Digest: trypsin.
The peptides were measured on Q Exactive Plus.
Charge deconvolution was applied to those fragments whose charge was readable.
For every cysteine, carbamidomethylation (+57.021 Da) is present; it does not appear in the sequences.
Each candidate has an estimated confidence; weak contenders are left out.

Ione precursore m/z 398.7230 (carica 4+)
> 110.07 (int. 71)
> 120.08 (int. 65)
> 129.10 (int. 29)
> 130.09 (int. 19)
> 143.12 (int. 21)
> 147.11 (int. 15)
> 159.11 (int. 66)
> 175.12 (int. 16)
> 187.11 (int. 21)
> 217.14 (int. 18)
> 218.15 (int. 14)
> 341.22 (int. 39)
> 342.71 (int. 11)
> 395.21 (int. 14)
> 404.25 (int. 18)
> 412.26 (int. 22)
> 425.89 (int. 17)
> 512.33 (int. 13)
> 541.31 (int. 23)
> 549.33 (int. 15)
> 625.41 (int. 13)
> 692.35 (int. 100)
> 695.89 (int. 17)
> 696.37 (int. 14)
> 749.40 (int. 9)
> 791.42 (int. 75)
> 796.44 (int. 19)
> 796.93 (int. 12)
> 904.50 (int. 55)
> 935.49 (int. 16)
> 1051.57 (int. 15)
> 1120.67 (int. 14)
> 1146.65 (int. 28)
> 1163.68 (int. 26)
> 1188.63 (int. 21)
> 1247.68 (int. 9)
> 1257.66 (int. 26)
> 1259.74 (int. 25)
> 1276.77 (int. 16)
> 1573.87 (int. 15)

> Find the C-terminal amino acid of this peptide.
Lysine, symbol K.

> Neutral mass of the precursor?
Multiplying (m/z − 1.00728) by 4 gives a neutral mass of 1590.863 Da.

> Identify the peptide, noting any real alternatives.
HRPSVDVLFHSVAK, 99%

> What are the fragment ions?
110.07 H immonium; 120.08 F immonium; 129.10 y1-H2O; 130.09 y1-NH3; 147.11 y1; 159.11 y3++; 187.11 b3-H2O++; 218.15 y2; 395.21 int(HSVA); 404.25 y4; 425.89 b11+++; 541.31 y5; 692.35 b6; 791.42 b7; 796.44 p++; 904.50 b8; 1051.57 b9; 1188.63 b10; 1257.66 b11-H2O